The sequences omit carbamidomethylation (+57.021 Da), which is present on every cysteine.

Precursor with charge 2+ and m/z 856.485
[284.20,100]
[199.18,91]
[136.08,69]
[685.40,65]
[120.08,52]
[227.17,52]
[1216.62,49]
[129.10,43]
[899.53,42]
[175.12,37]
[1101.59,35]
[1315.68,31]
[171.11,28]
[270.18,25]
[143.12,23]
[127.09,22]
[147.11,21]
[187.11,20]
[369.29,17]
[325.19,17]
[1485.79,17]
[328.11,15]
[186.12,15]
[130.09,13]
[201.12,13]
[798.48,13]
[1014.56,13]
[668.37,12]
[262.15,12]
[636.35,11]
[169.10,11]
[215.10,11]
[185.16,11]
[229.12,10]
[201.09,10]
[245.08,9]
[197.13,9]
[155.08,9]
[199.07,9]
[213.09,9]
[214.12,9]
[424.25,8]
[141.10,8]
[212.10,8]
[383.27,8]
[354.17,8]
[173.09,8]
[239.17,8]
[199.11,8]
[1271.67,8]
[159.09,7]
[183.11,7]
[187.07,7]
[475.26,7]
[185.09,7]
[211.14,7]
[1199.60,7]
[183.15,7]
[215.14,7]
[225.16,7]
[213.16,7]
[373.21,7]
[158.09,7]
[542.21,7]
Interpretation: LIGLVDSDTLPLNVSR
Conf.: 0.70
Alternatives: LLGLVDSDTLPLNVSR (prob. 0.30)
The sequence fits with Ile and with Leu.
Observed mass: 1710.955 Da
Fragment ions, taking the likeliest candidate:
* 143.12 = internal IG-CO
* 158.09 = y1-NH3
* 169.10 = internal VS-H2O
* 171.11 = internal IG
* 175.12 = y1
* 183.15 = internal LP-CO
* 185.16 = internal LV-CO
* 186.12 = internal NV-CO
* 187.11 = internal VS
* 197.13 = internal TL-H2O
* 199.18 = a2
* 211.14 = internal LP
* 213.16 = internal LV
* 214.12 = internal NV
* 215.10 = internal VD
* 215.14 = internal TL
* 227.17 = b2
* 262.15 = y2
* 270.18 = internal GLV
* 284.20 = b3
* 325.19 = internal PLN
* 383.27 = internal IGLV
* 424.25 = internal PLNV
* 475.26 = y4
* 668.37 = y6-NH3
* 685.40 = y6
* 798.48 = y7
* 899.53 = y8
* 1014.56 = y9
* 1101.59 = y10
* 1199.60 = y11-NH3
* 1216.62 = y11
* 1315.68 = y12
* 1485.79 = y14

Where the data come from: Digested with trypsin. Tandem mass spectra were obtained by HCD.